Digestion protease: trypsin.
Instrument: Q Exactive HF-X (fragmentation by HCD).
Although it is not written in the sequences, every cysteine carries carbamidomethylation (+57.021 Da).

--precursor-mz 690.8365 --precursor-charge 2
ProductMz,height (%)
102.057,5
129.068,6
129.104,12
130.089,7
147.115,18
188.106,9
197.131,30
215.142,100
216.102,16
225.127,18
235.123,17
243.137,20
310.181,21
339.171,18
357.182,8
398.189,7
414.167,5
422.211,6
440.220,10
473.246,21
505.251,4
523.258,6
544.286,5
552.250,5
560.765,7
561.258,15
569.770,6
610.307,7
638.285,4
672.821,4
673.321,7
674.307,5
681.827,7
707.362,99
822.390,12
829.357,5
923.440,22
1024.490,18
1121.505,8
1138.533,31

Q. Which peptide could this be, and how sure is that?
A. EINTTDPHYYK
Estimated confidence: 0.99

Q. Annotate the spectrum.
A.
  102.057 a1
  129.104 y1-H2O
  130.089 y1-NH3
  147.115 y1
  188.106 internal NT-CO
  215.142 a2
  216.102 internal NT
  225.127 b2-H2O
  235.123 internal PH
  243.137 b2
  310.181 y2
  339.171 b3-H2O
  357.182 b3
  398.189 internal PHY
  440.220 b4-H2O
  473.246 y3
  560.765 y9-H2O(2+)
  561.258 y9-NH3(2+)
  569.770 y9(2+)
  610.307 y4
  674.307 b6
  681.827 p-H2O(2+)
  707.362 y5
  822.390 y6
  923.440 y7
  1024.490 y8
  1121.505 y9-NH3
  1138.533 y9

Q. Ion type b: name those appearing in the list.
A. b2, b3 and b6.

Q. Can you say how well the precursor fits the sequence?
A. Expected m/z 690.8251; deviation +16.4 ppm.

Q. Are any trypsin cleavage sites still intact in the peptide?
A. Missed cleavages: none.